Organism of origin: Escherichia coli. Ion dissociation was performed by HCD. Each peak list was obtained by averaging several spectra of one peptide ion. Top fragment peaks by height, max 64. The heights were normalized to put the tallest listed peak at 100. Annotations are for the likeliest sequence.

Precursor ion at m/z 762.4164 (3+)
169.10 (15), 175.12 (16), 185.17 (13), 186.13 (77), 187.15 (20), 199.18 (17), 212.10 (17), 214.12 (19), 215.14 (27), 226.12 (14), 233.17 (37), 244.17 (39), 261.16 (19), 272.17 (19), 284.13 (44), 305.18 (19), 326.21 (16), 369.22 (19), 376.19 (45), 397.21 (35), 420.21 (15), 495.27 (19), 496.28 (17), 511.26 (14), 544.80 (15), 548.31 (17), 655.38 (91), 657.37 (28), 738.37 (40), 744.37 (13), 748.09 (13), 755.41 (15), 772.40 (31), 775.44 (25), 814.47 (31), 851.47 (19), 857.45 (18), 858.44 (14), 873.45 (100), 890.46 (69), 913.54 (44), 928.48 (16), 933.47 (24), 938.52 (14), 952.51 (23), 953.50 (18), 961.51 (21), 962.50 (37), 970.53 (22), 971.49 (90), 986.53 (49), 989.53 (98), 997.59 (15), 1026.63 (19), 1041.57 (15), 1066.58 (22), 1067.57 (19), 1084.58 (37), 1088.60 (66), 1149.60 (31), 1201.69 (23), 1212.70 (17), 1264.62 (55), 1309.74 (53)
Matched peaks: 873.45 (y(8)-NH3) | 989.53 (y(9)) | 971.49 (b(9)) | 890.46 (y(8)) | 1088.60 (y(10)) | 1084.58 (b(10)) | 775.44 (y(7)) | 1201.69 (y(11)) | 495.27 (y(9)^2+) | 305.18 (y(3)) | 548.31 (y(5)) | 544.80 (y(10)^2+) | 420.21 (y(4))
Interpretation: ALNDKGIT(+43.01)DILVVDNLKDGTK
Reliability: fairly high, 90%
Other possibilities: -
Mods: carbamylation on T8
Bond coverage: 9 of 20
Species: Escherichia coli
Order not shown by the fragments: A1-D9, N15-L16, G19-K21